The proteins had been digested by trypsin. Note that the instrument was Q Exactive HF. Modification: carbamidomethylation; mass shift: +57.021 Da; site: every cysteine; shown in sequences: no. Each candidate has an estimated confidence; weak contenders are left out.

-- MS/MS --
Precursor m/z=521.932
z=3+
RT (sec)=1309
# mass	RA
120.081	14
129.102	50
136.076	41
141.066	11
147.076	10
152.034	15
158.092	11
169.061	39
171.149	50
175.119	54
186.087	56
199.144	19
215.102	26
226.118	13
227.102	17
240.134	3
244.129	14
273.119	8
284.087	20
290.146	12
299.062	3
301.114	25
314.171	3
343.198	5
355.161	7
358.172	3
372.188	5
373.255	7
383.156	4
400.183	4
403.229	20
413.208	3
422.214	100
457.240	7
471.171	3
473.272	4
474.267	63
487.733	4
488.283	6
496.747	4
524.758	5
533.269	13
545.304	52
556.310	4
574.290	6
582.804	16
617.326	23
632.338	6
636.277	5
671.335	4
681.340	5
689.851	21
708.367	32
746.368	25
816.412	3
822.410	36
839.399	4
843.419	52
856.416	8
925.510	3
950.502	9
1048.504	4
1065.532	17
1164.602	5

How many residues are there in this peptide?
Peptide length = 14 residues.

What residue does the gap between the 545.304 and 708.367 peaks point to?
Spacing 163.063 -> tyrosine (Y), residue mass 163.063.

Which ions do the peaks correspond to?
ion	m/z
y1+ +R	175.119
y2+ +D	290.146
y3+ +I	403.229
y4+ +A	474.267
y5+ +A	545.304
y6+ +Y	708.367
y7+ +N	822.410
y8+ +K	950.502
y9+ +D	1065.532
y9++	533.269
y10+ +V	1164.602
y10++	582.804
y11++ +V	632.338
y12++ +D	689.851
b2+ +GQ	186.087
b3+ +D	301.114
b4+ +V	400.183
b8+	856.416
y4-NH3+	457.240
y9-NH3+	1048.504
y9-NH3++	524.758
y10-NH3++	574.290
y12-NH3++	681.340
b2-NH3+	169.061
b3-NH3+	284.087
b4-NH3+	383.156
a2+	158.092
a3+	273.119
a4+	372.188
int. VV-CO	171.149
int. VV	199.144
int. DV	215.102
int. DK	244.129
int. DVV	314.171
int. VDK	343.198
int. DKN	358.172
immonium Y	136.076

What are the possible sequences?
GQDVVDKNYAAIDR
P(correct): 0.99

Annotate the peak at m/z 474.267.
That's y4+ at m/z 474.267, in other words the last 4 residues (AIDR), charge 1+.

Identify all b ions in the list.
b2, b3, b4 and b8.